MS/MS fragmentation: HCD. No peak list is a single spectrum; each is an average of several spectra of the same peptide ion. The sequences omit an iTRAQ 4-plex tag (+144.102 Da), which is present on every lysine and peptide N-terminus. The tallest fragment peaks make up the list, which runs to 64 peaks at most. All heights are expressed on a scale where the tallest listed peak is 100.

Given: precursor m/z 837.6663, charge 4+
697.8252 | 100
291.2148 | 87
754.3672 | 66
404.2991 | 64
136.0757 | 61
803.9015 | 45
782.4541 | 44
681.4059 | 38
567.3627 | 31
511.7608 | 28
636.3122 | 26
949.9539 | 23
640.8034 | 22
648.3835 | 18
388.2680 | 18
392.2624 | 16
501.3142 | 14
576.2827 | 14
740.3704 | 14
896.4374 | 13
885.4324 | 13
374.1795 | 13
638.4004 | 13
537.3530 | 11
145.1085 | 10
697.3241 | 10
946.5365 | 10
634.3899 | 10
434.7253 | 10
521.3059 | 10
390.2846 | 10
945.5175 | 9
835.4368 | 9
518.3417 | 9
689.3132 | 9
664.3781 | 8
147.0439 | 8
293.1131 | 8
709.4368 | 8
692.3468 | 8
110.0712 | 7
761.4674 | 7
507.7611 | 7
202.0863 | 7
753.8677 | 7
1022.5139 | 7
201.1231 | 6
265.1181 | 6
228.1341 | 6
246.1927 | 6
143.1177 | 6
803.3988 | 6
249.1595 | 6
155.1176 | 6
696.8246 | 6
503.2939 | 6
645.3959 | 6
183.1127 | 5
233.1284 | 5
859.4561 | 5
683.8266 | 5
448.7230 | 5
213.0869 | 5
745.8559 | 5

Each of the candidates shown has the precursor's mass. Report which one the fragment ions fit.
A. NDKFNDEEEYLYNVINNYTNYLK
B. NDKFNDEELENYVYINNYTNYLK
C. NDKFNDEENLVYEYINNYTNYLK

Select C (NDKFNDEENLVYEYINNYTNYLK). Matched fragment ions of the b and y series: 11 for A, 13 for B and 16 for C.

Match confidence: secure
Peak annotations:
Y immonium 136.08
whole tag 145.11
int NL 228.13
int YT 265.12
y1 291.21
int YE 293.11
b2 374.18
y2 404.30
b6^2 511.76
y3 567.36
b7^2 576.28
b8^2 640.80
y4-NH3 664.38
y4 681.41
b9-NH3^2 689.31
b9^2 697.83
b10-NH3^2 745.86
b10^2 754.37
y5 782.45
b11^2 803.90
b12^2 885.43
y6 945.52
y6 isotope 946.54
b13^2 949.95
b6 1022.51